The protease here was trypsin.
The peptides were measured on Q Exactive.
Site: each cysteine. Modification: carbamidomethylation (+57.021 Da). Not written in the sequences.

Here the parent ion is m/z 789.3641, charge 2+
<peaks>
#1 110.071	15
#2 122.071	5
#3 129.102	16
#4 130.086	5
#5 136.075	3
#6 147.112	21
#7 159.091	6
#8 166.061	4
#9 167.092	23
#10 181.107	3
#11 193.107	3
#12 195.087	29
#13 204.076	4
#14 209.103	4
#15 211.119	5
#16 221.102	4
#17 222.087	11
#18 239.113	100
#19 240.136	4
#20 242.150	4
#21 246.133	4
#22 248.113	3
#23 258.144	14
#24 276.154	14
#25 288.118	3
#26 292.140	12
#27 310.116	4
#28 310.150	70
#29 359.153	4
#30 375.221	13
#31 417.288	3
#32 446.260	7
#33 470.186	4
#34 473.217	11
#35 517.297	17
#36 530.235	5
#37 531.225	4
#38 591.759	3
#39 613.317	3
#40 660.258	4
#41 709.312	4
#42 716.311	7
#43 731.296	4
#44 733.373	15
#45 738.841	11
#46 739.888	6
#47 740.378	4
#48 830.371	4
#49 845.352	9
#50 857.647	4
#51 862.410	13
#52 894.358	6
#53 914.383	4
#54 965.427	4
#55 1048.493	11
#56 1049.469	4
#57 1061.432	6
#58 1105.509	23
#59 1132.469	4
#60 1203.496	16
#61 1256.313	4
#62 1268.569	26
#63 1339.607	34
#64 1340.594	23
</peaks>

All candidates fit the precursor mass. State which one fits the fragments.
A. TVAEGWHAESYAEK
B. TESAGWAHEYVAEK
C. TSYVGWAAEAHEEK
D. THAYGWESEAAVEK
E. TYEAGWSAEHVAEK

Option: D; peptide: THAYGWESEAAVEK. Matches among the b and y ions: 4 for A, 6 for B, 5 for C, 22 for D and 6 for E.

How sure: 0.99
Interpreted peaks: 239.113 (b2), 310.150 (b3), 1339.607 (y12), 1268.569 (y11), 1105.509 (y10), 147.112 (y1), 517.297 (y5), 1203.496 (b11), 129.102 (y1-H2O), 110.071 (imm H), 733.373 (y7), 258.144 (y2-H2O), 276.154 (y2), 375.221 (y3), 862.410 (y8), 292.140 (b3-H2O), 1048.493 (y9), 473.217 (b4), 738.841 (y13++), 845.352 (b7), 446.260 (y4), 716.311 (b6), 159.091 (imm W), 1061.432 (b9), 211.119 (a2), 530.235 (b5), 130.086 (y1-NH3), 1132.469 (b10), 359.153 (int SEAA), 914.383 (b8-H2O), 221.102 (b2-H2O), 209.103 (int HA), 531.225 (b9++), 242.150 (int AAV), 136.075 (imm Y), 288.118 (int SEA), 181.107 (int HA-CO)